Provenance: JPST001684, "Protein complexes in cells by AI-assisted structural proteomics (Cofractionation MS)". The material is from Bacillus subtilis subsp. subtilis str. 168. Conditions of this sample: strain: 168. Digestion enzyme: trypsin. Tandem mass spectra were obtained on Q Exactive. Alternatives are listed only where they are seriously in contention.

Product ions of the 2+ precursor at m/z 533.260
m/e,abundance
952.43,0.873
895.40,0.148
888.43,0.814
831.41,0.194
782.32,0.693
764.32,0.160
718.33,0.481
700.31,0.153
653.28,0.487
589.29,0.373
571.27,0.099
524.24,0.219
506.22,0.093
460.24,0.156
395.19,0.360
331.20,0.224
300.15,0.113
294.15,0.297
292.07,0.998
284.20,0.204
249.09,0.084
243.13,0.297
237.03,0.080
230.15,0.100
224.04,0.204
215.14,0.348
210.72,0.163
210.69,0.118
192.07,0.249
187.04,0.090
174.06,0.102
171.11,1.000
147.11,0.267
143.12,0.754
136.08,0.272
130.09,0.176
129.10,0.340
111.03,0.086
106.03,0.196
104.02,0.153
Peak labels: y1 +K (147.11); y2 +M[Oxidation] (294.15); y3 +T (395.19); y4 +E (524.24); y5 +E (653.28); y6 +E (782.32); y7 +L (895.40); y8 +G (952.43); b2 +LG (171.11); b3 +L (284.20); y1-H2O (129.10); y1-NH3 (130.09); y2-CH4SO (230.15); y3-CH4SO (331.20); y4-CH4SO (460.24); y4-H2O (506.22); y5-CH4SO (589.29); y6-CH4SO (718.33); y6-H2O (764.32); y7-CH4SO (831.41); y8-CH4SO (888.43); a2 (143.12); int(LE-CO) (215.14); int(LE) (243.13); int(TM[Oxidation]) (249.09); int(GLE) (300.15)
Possible peptides:
  LGLEEETM[Oxidation]K [very high, 99%]
Elemental formula: C44H76N10O18S
Cleavages seen: 8 of 8
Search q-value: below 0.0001
Protein match: HPr kinase/phosphorylase (hprK, O34483)
Protein positions: 244-252
Residues whose order the peaks leave open: none